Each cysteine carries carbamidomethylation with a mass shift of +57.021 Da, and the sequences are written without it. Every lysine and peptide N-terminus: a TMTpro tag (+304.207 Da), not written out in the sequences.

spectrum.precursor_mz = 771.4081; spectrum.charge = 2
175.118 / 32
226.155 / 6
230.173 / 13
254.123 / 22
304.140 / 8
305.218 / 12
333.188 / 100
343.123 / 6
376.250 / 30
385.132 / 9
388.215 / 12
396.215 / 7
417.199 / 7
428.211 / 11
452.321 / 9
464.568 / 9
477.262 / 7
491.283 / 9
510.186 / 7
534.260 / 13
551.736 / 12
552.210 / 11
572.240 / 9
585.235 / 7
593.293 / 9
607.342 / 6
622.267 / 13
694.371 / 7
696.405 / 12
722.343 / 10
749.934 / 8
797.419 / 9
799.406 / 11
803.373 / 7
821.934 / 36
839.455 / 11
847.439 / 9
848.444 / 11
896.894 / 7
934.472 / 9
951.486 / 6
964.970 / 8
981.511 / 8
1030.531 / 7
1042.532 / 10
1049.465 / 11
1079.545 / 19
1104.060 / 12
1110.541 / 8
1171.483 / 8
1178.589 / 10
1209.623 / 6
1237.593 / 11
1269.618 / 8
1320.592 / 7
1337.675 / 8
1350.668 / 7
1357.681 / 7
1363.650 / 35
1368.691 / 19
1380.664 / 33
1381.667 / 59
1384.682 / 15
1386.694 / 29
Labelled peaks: 333.188: y3+, 175.118: y1+, 376.250: b1+, 1079.545: y11+, 848.444: y8+, 981.511: b8+, 417.199: int. TSLD, 694.371: b5+, 1209.623: b10+, 607.342: b4+
Peptide call: ASGSSVTSLDGTR
Estimated confidence: 99%
Not ruled out: none
PTMs: only the fixed ones | Bonds covered: 7 of 12 | Protein's organism: Homo sapiens | Peptide ends: one end was not made by the enzyme | Stretches of unproven order: G3-S4, V6-S8, L9-D10, G11-T12

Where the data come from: The sample was prepared from Homo sapiens. Recorded for this sample: run type: fraction series; material: spinal cord tissue; extract: high-pH reversed-phase peptide fraction; fraction: 58. enzyme=trypsin. Spectra from Orbitrap Astral, fragmentation method HCD.